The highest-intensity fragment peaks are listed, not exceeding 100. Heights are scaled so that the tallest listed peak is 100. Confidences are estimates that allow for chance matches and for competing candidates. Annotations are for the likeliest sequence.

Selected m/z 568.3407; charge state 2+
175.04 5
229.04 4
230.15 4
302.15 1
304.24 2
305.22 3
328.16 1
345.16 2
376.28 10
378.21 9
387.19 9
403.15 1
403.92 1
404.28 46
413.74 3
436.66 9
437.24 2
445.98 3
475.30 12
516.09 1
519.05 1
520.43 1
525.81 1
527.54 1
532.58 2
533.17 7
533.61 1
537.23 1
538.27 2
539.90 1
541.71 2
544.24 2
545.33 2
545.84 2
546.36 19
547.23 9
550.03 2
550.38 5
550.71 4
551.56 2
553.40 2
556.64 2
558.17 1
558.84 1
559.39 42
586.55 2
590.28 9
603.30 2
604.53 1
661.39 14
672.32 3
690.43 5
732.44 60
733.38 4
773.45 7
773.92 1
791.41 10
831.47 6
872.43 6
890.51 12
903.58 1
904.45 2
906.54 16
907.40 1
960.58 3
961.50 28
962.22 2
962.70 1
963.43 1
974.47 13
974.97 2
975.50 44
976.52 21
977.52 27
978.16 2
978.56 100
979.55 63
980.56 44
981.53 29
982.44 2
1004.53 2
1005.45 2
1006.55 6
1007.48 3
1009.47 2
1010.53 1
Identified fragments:
  175.04 y1
  590.28 y6
  661.39 y7
  732.44 y8
  404.28 b1
  475.30 b2
  546.36 b3
  603.30 b4
  690.43 b5
  791.41 b6
  890.51 b7
  961.50 b8
  229.04 y2-NH3
  672.32 b5-H2O
  773.45 b6-H2O
  872.43 b7-H2O
  376.28 a1
  559.39 precursor-H2O++
  733.38 y8 iso1
Call: [TMTpro]-VAAGSTVAR 0.99
Formula: C42[13C]7H87N13[15N]2O15 | Calculated mass: 1134.6682 Da | Precursor mass error: -1.2 ppm | Source protein: Uncharacterized protein (KY5_2592, A0A291Q758) | Location: 166-174 | Stretches of unproven order: none

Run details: The sample is from Streptomyces formicae. Sample conditions: material: whole-cell biomass; medium: SFM agar; time: 5 days growth. Enzyme: trypsin. Instrument = Orbitrap Eclipse; fragmentation = CID. Fragment masses are of low resolution, good to about 0.5 m/z.